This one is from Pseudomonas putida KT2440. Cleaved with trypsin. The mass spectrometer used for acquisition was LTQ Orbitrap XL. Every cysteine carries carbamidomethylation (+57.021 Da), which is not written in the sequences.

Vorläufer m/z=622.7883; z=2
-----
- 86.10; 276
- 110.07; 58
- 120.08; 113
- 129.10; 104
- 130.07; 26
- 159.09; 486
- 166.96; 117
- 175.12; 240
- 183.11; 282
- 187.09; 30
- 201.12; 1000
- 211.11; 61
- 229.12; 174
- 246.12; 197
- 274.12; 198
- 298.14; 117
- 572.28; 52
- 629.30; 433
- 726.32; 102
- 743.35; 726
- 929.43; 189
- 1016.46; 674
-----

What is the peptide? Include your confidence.
EVSWNGSFYR
Match probability: 99%

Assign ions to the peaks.
175.12: y1; 572.28: y4; 629.30: y5; 743.35: y6; 929.43: y7; 1016.46: y8; 229.12: b2; 726.32: y6-NH3; 211.11: b2-H2O; 298.14: b3-H2O; 201.12: a2; 246.12: internal SW-CO; 274.12: internal SW; 120.08: imm(F); 159.09: imm(W)